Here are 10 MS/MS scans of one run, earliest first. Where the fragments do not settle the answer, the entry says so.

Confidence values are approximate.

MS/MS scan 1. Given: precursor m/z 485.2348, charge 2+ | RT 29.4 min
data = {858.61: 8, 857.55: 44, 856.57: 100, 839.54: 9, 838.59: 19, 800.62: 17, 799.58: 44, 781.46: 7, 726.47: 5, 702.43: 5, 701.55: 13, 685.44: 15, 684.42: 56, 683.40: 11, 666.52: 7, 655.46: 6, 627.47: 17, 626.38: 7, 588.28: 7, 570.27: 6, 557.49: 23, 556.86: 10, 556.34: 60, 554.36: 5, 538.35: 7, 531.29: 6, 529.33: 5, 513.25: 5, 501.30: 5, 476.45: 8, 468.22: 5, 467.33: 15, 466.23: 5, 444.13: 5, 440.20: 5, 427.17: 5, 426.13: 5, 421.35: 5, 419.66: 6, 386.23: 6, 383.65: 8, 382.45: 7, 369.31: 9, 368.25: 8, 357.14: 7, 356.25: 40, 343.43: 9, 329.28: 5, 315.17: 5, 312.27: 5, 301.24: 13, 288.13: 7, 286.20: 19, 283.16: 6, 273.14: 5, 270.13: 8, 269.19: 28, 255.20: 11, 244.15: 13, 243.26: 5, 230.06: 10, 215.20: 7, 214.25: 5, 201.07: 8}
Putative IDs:
* LGDGAAESLH: high
Chemical formula: C40H64N12O16 | Share of listed intensity explained: 62% | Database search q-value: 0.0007
Explained peaks:
y9	856.57
y5	556.34
y7	684.42
y9 isotope	857.55
y8	799.58
y3	356.25
y2	269.19
b3	286.20
y8 isotope	800.62
y6	627.47
b6-18 or y4-18	467.33
y7 isotope	685.44
b8	701.55
b8-18	683.40
b4	343.43
y5-18	538.35
y3 isotope	357.14
y7-18	666.52
y8-18	781.46
b8 isotope	702.43

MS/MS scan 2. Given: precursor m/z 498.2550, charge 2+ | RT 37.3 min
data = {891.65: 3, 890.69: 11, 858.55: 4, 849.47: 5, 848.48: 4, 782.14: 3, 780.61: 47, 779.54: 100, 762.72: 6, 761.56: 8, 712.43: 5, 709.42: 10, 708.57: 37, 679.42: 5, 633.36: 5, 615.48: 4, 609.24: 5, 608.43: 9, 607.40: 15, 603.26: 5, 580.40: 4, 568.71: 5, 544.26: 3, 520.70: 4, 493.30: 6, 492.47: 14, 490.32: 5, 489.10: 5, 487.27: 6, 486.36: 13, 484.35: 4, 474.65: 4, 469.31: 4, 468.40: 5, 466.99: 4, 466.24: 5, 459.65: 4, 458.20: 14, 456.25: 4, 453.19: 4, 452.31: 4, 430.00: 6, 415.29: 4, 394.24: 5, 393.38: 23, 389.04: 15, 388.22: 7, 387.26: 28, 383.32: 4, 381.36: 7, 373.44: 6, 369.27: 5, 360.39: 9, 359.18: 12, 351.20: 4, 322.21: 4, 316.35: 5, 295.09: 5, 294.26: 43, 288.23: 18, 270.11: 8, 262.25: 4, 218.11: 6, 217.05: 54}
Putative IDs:
* SEATDVVFK: high
Chemical formula: C44H70N10O16 | Share of listed intensity explained: 57% | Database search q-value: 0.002
Explained peaks:
y7	779.54
b2	217.05
y7 isotope	780.61
y2	294.26
y6	708.57
y3	393.38
b3	288.23
y5	607.40
y4	492.47
b5-18	486.36
y6 isotope	709.42
y7-18	761.56
y4 isotope	493.30
b8	849.47
y3 isotope	394.24

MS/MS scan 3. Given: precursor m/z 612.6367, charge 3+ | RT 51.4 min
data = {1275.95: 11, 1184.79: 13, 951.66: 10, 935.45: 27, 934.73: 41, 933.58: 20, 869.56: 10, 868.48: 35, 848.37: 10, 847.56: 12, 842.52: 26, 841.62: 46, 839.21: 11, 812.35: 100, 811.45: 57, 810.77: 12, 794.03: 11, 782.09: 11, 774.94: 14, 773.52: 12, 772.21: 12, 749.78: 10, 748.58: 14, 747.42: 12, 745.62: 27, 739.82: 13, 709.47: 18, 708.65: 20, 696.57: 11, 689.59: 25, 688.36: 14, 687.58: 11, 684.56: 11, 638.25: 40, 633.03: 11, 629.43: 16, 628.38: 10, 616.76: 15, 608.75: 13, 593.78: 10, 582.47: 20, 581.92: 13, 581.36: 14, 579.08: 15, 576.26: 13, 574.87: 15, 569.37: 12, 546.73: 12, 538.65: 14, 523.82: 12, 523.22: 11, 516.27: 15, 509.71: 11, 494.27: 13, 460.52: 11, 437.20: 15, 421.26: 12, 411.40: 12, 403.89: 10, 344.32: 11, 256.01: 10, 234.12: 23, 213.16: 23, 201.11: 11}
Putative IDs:
* VMKEN[Deamidated]AAPM[Oxidation]SASRTPTK: low
* GTDM[Oxidation]PSPHGVPIDLLDR: very low
Explained peaks for the first candidate:
y16^2+	868.48
b7	745.62
y6	689.59
b2-18	213.16
y11^2+	581.92
y14^2+	739.82
y10^2+	546.73
y8	847.56

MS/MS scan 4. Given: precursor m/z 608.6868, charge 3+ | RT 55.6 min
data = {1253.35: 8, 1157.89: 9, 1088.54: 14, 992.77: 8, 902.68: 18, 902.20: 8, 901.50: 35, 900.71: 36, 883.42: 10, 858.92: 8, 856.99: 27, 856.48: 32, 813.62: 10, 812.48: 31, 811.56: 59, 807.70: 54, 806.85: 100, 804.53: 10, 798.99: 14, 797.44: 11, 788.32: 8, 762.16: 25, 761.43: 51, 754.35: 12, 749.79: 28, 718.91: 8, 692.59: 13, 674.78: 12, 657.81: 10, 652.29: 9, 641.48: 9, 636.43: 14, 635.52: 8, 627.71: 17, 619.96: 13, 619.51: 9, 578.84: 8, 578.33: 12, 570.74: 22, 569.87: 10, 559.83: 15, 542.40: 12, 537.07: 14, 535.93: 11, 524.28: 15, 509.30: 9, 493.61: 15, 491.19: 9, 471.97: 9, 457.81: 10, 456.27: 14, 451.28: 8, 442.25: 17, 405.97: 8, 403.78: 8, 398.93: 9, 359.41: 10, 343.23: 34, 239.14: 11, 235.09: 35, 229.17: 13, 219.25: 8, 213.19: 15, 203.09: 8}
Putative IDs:
* LITEINQKLDEAIPVK: low
Explained peaks:
y3	343.23
y15^2+	856.48
y10^2+	570.74
y4	456.27
a5	542.40
y7-17	754.35
y5-18	509.30

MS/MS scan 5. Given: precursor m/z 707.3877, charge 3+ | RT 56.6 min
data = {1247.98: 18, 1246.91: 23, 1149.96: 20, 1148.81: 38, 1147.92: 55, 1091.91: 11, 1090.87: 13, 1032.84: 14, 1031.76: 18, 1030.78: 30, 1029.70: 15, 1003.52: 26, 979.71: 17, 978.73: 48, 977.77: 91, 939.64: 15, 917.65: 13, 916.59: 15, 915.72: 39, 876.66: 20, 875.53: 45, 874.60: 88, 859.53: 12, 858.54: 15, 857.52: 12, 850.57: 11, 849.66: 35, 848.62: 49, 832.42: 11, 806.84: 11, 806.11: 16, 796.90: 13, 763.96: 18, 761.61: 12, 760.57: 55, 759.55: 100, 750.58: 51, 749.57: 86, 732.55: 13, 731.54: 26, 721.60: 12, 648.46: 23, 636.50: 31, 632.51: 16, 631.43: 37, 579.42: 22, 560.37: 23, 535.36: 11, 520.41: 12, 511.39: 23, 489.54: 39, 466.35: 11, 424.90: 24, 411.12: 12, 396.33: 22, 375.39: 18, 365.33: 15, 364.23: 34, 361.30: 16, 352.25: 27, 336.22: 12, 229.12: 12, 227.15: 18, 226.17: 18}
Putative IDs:
* TIHGGIGLVELGVPEHPVAQP: high
Chemical formula: C96H154N26O28 | Share of listed intensity explained: 70% | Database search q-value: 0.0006
Explained peaks:
y7-18	759.55
b10	977.77
y8	874.60
b8	749.57
y7-18 isotope	760.57
b12	1147.92
b8 isotope	750.58
b9	848.62
b10 isotope	978.73
y8 isotope	875.53
b10^2+	489.54
b12 isotope	1148.81
y6-17	631.43
b7	636.50
y10	1030.78
b3	352.25
b8-18	731.54
b20^2+	1003.52
b9^2+	424.90
y6	648.46
y5	511.39
b13	1246.91
y4-18	396.33
b6	579.42
b13 isotope	1247.98
y10 isotope	1031.76
b8^2+	375.39
y6-17 isotope	632.51
b11	1090.87
b8-18 isotope	732.55
y8-17	857.52
a8	721.60
b5	466.35
b11 isotope	1091.91

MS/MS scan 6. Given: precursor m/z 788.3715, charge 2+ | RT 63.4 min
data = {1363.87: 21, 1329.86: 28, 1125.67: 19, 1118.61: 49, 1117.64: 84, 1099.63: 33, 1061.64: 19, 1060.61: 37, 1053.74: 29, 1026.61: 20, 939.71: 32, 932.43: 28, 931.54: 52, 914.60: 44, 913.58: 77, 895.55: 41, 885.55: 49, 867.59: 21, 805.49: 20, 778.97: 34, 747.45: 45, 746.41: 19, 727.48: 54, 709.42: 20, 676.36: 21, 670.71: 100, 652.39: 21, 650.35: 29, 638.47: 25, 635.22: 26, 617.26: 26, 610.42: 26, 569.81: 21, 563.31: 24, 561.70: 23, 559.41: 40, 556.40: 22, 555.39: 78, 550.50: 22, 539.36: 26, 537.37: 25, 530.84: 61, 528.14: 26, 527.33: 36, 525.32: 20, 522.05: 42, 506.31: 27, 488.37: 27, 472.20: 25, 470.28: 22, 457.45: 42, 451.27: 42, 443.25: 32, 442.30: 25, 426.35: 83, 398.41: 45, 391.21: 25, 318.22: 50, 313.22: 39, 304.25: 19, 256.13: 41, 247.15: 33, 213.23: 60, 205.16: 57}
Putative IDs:
* IVPASGIEDGWM[Oxidation]GLD: fairly high
Chemical formula: C69H106N16O24S | Share of listed intensity explained: 13% | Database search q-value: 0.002
Explained peaks:
b2	213.23
y4	451.27
y2	247.15
b13	1329.86
a7	610.42
b7	638.47
y6-18	676.36
b6	525.32
y3	304.25
b11	1125.67

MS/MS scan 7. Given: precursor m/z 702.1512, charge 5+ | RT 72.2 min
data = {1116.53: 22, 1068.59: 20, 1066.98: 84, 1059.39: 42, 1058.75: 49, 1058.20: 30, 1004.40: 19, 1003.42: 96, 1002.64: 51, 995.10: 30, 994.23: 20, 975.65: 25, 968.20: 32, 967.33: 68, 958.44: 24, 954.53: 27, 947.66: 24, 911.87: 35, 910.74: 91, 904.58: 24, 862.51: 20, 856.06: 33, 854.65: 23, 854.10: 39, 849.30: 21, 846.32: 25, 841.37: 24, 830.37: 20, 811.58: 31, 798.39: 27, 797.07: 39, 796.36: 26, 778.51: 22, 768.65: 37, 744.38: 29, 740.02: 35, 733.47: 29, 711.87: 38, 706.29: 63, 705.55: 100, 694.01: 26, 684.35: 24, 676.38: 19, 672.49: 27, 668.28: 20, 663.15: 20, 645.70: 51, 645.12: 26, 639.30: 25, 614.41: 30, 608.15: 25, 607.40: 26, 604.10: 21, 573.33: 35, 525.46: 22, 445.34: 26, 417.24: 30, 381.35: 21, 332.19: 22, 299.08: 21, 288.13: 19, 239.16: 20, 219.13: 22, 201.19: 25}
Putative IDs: unknown

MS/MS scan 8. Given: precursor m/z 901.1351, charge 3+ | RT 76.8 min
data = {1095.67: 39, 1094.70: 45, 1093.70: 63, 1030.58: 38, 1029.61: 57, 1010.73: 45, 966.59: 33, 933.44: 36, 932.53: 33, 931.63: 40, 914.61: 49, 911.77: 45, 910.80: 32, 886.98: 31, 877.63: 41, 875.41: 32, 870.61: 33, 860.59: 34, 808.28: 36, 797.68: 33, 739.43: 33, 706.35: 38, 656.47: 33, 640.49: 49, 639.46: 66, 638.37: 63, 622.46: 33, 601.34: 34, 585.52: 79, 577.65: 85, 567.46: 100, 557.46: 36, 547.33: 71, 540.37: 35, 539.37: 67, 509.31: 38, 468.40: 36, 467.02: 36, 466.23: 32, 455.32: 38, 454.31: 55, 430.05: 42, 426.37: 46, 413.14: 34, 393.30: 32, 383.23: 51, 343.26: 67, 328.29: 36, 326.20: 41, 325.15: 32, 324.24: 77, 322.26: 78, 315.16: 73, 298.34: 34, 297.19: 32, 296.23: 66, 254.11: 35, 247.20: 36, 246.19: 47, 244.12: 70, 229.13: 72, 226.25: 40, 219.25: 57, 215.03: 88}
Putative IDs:
* TILTGVPDNVITTSASEAGPVEGVFVGA: fairly high
Chemical formula: C119H193N29O42 | Share of listed intensity explained: 11% | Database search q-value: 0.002
Explained peaks:
b6	585.52
b19^2+	914.61
y3	246.19
b10	1010.73
y10	931.63
b3	328.29
y4	393.30

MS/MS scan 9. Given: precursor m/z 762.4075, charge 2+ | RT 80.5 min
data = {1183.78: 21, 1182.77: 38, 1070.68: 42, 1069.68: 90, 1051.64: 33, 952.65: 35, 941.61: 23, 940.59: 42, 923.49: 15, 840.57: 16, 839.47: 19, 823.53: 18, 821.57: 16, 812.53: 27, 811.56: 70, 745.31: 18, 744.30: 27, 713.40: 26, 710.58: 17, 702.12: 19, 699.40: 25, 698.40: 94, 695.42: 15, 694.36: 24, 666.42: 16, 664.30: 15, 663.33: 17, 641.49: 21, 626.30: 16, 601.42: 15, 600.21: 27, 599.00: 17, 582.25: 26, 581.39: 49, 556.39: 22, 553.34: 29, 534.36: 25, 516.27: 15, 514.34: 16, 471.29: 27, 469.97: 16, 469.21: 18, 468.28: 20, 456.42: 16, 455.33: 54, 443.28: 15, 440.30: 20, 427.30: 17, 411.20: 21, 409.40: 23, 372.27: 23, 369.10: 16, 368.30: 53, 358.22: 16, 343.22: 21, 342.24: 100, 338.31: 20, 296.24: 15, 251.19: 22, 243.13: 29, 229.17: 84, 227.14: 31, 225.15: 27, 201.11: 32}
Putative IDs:
* LDLLEEIGWSHLV: high
Chemical formula: C71H110N16O21 | Share of listed intensity explained: 50% | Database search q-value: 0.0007
Explained peaks:
b3	342.24
y6	698.40
y9	1069.68
b2	229.17
y7	811.56
y4 or b4	455.33
y3	368.30
y8	940.59
y9 isotope	1070.68
y10	1182.77
b9-18	1051.64
a2	201.11
y7 isotope	812.53
b6	713.40
y6 isotope	699.40
y8 isotope	941.61
a5	556.39
y10 isotope	1183.78
y5	641.49
a4	427.30

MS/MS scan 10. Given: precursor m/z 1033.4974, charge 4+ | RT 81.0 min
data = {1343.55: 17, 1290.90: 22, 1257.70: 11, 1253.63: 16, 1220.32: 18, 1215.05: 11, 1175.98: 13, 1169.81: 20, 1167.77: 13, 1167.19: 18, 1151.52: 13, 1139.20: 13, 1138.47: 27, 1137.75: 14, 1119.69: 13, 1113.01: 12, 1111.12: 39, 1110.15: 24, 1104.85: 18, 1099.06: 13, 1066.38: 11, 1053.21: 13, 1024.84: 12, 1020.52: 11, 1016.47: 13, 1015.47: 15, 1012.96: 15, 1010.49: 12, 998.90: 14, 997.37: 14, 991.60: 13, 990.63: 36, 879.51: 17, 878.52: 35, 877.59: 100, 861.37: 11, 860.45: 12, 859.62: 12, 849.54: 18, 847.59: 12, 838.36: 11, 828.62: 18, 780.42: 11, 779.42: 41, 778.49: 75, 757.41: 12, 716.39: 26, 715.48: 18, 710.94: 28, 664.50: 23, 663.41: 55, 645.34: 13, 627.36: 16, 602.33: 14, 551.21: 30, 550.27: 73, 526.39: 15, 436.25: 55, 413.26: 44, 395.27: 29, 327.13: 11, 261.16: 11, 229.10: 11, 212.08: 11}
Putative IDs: no confident match

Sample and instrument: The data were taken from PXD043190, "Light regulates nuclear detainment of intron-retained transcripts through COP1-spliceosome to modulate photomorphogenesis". The sample under study is from Arabidopsis thaliana. Sample conditions: genotype: DCS4 overexpression (Flag tag); treatment: immunoprecipitation bait DCS4 (Flag tag). The protease used was trypsin. Spectra were acquired by HCD fragmentation; the instrument was Orbitrap Fusion. Low-resolution MS/MS; allow 0.5 m/z on fragment masses.